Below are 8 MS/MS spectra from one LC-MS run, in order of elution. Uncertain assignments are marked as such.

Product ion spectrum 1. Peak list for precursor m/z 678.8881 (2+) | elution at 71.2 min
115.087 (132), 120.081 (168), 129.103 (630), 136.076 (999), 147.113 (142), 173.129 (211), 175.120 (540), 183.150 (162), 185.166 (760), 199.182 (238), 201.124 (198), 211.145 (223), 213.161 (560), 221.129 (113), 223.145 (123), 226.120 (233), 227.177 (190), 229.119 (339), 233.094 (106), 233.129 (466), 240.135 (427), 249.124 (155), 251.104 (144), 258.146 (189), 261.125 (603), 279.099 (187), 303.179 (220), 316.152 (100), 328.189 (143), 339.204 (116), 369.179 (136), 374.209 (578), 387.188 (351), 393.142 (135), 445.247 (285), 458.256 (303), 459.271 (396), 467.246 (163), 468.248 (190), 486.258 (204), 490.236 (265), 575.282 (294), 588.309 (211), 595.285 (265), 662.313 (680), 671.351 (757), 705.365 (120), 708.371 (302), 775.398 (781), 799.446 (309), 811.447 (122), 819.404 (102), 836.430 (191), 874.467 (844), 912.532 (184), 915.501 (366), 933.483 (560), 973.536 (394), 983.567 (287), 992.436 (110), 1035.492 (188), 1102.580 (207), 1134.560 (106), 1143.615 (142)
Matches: {"VILDPLSKPMDK as its M+1 isotope": "75%"}
Identified fragments:
| m/z | ion |
|---|---|
| 129.10 | y_1-H2O |
| 147.11 | y_1 |
| 185.17 | a_2 |
| 213.16 | b_2 |
| 458.26 | y_8(2+) |
| 490.24 | y_4 |
| 705.37 | y_6 |
| 915.50 | y_8 |
| 1143.62 | y_10 |

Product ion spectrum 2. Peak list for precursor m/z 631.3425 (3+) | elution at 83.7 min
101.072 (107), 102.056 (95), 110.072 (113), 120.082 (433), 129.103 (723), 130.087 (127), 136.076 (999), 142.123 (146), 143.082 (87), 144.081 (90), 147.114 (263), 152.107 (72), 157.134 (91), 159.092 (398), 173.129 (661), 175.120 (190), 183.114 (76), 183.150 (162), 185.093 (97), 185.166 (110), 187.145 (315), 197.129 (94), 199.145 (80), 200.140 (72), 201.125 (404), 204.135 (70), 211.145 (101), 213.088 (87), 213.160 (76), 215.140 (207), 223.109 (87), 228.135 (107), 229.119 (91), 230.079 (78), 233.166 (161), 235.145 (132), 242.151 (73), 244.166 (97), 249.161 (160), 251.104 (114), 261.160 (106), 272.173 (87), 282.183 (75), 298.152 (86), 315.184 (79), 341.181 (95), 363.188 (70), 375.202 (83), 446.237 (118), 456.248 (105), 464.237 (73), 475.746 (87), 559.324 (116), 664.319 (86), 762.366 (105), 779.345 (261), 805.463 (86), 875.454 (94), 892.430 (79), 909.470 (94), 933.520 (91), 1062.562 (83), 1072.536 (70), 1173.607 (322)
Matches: {"LTTSWKPLAIDEATSEK as its M+2 isotope": "99%"}
Matched intensity: 31%
Backbone bonds with an ion: 8 of 16
Residues whose order the peaks leave open: L1-T2, T3-K6, P7-A9, E12-A13, S15-E16
Identified fragments:
| m/z | ion |
|---|---|
| 102.06 | immonium E |
| 129.10 | y_1-H2O |
| 130.09 | y_1-NH3 |
| 147.11 | y_1 |
| 159.09 | immonium W |
| 187.15 | a_2 |
| 197.13 | b_2-H2O |
| 215.14 | b_2 |
| 282.18 | int(PLA) |
| 363.19 | y_3 |
| 464.24 | y_4 |
| 664.32 | y_6 |
| 779.35 | y_7 |
| 892.43 | y_8 |
| 1173.61 | y_11 |

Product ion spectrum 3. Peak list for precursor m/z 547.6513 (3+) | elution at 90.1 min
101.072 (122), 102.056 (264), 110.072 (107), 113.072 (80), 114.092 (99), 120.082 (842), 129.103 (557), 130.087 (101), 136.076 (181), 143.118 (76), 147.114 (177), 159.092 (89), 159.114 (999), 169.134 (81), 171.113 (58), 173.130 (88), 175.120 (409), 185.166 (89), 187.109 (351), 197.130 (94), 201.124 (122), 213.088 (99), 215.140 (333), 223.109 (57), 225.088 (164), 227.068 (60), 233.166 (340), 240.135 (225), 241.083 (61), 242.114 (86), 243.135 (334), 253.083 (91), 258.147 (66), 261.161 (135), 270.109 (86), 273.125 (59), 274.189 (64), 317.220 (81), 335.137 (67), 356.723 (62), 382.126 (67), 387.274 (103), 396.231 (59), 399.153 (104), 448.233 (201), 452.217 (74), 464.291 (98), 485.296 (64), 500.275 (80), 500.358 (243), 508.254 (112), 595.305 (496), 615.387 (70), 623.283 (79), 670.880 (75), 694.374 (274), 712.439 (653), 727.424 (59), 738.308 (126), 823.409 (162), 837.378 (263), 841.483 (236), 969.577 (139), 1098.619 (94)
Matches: {"SVIELEKEPDIIVR as its M+1 isotope": "99%"}
Matched intensity: 35%
Backbone bonds with an ion: 11 of 13
Residues whose order the peaks leave open: S1-V2, E4-L5
Identified fragments:
| m/z | ion |
|---|---|
| 102.06 | immonium E |
| 159.11 | a_2 |
| 175.12 | y_1 |
| 187.11 | b_2 |
| 274.19 | y_2 |
| 356.72 | y_6(2+) |
| 387.27 | y_3 |
| 485.30 | y_8(2+) |
| 500.28 | int(ELEK) |
| 500.36 | y_4 |
| 615.39 | y_5 |
| 670.88 | y_11(2+) |
| 712.44 | y_6 |
| 727.42 | y_12(2+) |
| 841.48 | y_7 |
| 969.58 | y_8 |
| 1098.62 | y_9 |

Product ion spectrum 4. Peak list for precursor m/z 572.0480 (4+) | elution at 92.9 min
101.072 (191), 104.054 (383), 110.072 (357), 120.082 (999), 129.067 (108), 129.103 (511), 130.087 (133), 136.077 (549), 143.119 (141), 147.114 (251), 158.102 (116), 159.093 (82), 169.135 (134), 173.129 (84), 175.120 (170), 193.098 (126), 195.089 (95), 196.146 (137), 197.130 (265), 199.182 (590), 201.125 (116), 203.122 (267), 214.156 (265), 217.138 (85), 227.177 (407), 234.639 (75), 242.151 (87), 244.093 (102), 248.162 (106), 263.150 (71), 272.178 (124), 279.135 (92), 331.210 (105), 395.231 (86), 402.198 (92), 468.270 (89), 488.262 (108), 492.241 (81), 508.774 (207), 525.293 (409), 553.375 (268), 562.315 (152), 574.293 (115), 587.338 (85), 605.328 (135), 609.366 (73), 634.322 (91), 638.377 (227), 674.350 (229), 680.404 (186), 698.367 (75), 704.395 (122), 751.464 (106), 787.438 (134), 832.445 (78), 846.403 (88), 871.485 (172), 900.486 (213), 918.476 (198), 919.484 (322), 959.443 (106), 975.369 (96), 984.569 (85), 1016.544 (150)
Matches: {"LLDDGKNDQSDVLGVQVFGHK as its M+1 isotope": "90%"}
Matched intensity: 33%
Backbone bonds with an ion: 6 of 20
Residues whose order the peaks leave open: D3-V12, G14-Q16, F18-H20
Identified fragments:
| m/z | ion |
|---|---|
| 101.07 | immonium Q |
| 110.07 | immonium H |
| 120.08 | immonium F |
| 129.10 | y_1-H2O |
| 130.09 | y_1-NH3 |
| 147.11 | y_1 |
| 199.18 | a_2 |
| 227.18 | b_2 |
| 488.26 | y_4 |
| 587.34 | y_5 |
| 698.37 | y_6-NH3 |
| 871.49 | y_8 |
| 984.57 | y_9 |

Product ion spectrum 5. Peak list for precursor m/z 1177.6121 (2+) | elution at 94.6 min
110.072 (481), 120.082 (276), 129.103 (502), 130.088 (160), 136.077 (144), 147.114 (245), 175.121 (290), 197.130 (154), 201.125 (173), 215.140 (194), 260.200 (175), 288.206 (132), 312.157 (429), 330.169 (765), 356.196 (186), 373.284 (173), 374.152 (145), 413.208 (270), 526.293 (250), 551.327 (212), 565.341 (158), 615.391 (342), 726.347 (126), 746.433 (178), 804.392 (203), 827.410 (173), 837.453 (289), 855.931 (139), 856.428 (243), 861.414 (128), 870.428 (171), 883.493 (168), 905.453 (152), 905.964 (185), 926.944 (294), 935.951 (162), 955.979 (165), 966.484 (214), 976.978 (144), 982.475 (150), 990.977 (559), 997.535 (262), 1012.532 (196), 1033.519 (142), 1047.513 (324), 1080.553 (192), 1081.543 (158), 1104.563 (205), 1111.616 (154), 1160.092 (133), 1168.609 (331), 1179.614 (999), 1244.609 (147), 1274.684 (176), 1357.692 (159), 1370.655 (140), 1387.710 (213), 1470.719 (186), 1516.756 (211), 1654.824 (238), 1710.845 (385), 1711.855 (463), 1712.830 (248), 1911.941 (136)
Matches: {"LTDLTVGHENYINHMNQILK as its M+1 isotope": "99%"}
Matched intensity: 67%
Backbone bonds with an ion: 17 of 19
Residues whose order the peaks leave open: L1-T2, Y11-I12
Identified fragments:
| m/z | ion |
|---|---|
| 110.07 | immonium H |
| 129.10 | y_1-H2O |
| 130.09 | y_1-NH3 |
| 136.08 | immonium Y |
| 147.11 | y_1 |
| 197.13 | b_2-H2O |
| 201.13 | int(TV) |
| 215.14 | b_2 |
| 260.20 | y_2 |
| 312.16 | b_3-H2O |
| 330.17 | b_3 |
| 356.20 | int(NQI) |
| 373.28 | y_3 |
| 374.15 | int(MNQ) |
| 526.29 | b_5-H2O |
| 615.39 | y_5 |
| 746.43 | y_6 |
| 804.39 | b_14(2+) |
| 827.41 | y_13(2+) |
| 837.45 | b_8 |
| 855.93 | y_14(2+) |
| 856.43 | y_14(2+) iso1 |
| 861.41 | b_15-NH3(2+) |
| 883.49 | y_7 |
| 905.45 | y_15(2+) |
| 926.94 | b_16(2+) |
| 955.98 | y_16(2+) |
| 966.48 | b_9 |
| 982.48 | b_17-NH3(2+) |
| 990.98 | b_17(2+) |
| 997.54 | y_8 |
| 1012.53 | y_17(2+) |
| 1047.51 | b_18(2+) |
| 1080.55 | b_10 |
| 1168.61 | parent-NH3(2+) |
| 1387.71 | y_11 |
| 1470.72 | b_13 |
| 1516.76 | y_12 |
| 1710.85 | y_14 |
| 1711.86 | y_14 iso1 |

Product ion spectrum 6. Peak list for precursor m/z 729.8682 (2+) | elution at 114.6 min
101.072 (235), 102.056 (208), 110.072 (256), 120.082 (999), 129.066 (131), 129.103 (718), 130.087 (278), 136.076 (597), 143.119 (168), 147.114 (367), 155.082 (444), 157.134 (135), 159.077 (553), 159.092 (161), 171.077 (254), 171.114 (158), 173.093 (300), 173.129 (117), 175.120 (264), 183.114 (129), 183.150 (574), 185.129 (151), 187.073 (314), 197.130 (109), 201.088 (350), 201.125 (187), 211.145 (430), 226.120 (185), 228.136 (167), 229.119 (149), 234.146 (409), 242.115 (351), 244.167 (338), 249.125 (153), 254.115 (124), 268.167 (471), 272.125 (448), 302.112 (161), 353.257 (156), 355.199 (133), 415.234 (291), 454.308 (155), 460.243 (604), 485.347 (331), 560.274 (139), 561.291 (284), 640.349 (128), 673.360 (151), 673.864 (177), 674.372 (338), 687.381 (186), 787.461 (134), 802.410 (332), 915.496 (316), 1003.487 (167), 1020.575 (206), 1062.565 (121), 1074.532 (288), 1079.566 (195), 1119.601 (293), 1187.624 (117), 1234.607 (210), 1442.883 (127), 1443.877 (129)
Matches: none found

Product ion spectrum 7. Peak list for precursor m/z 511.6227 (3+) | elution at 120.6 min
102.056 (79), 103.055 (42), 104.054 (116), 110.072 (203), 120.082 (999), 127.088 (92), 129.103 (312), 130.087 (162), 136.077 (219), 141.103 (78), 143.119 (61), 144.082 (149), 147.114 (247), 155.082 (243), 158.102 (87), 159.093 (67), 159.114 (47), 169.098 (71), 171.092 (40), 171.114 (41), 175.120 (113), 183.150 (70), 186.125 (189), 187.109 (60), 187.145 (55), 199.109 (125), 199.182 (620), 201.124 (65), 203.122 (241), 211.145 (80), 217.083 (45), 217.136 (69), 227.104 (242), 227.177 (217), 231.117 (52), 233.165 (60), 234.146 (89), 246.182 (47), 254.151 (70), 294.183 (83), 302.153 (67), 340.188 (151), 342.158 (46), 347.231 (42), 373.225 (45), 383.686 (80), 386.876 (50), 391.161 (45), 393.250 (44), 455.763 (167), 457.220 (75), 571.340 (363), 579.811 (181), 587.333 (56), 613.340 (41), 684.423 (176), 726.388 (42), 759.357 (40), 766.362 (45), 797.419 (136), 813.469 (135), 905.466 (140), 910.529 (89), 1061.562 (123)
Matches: {"LIFPGVGNFGHFVK as its M+1 isotope": "99%"}
Matched intensity: 43%
Backbone bonds with an ion: 8 of 13
Residues whose order the peaks leave open: G5-V6, G7-F9, G10-H11
Identified fragments:
| m/z | ion |
|---|---|
| 110.07 | immonium H |
| 120.08 | immonium F |
| 129.10 | y_1-H2O |
| 130.09 | y_1-NH3 |
| 147.11 | y_1 |
| 199.18 | a_2 |
| 227.18 | b_2 |
| 246.18 | y_2 |
| 254.15 | int(PGV) |
| 302.15 | int(FPG) |
| 342.16 | int(FGH) |
| 386.88 | y_11(3+) |
| 393.25 | y_3 |
| 579.81 | y_11(2+) |
| 587.33 | y_5 |
| 905.47 | y_8 |
| 1061.56 | y_10 |

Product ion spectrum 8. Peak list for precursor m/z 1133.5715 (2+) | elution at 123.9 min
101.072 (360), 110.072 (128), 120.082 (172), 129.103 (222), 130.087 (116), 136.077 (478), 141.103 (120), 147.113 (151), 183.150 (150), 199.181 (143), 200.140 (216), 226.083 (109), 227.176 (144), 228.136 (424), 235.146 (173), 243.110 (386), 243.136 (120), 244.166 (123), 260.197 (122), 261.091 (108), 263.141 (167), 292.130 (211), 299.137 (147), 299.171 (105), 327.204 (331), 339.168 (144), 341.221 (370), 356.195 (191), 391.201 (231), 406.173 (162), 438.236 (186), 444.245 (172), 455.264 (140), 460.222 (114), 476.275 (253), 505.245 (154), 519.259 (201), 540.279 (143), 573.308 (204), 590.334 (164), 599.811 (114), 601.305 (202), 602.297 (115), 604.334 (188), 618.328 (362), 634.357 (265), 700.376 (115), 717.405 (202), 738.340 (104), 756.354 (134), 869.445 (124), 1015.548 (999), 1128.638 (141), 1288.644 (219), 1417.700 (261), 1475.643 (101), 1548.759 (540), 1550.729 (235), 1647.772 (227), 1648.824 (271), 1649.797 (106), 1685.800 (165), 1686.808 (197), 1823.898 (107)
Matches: {"VYQNLVMEC(+57.02)LPSNLQSEIK as its M+1 isotope": "99%"}
Matched intensity: 52%
Backbone bonds with an ion: 12 of 18
Residues whose order the peaks leave open: V1-Y2, E8-C9, P11-L14, S16-E17
Identified fragments:
| m/z | ion |
|---|---|
| 101.07 | immonium Q |
| 129.10 | y_1-H2O |
| 130.09 | y_1-NH3 |
| 136.08 | immonium Y |
| 147.11 | y_1 |
| 235.15 | a_2 |
| 260.20 | y_2 |
| 263.14 | b_2 |
| 299.14 | int(PSN) |
| 327.20 | int(NLV) |
| 356.20 | int(QNL) |
| 391.20 | b_3 |
| 406.17 | int(YQN) |
| 455.26 | int(QNLV) |
| 476.28 | y_4 |
| 505.25 | b_4 |
| 519.26 | int(YQNL) |
| 540.28 | int(PSNLQ) |
| 590.33 | a_5 |
| 601.31 | b_5-NH3 |
| 604.33 | y_5 |
| 618.33 | b_5 |
| 700.38 | b_6-NH3 |
| 717.41 | b_6 |
| 1015.55 | y_9 |
| 1128.64 | y_10 |
| 1417.70 | y_12 |
| 1548.76 | y_13 |

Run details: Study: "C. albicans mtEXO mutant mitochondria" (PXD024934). Sample from Candida albicans. Recorded for this sample: material: isolated mitochondria; extract: FASP trypsin digest. The protein sample was treated with trypsin for digestion. Fragmentation: HCD; instrument: LTQ Orbitrap Elite.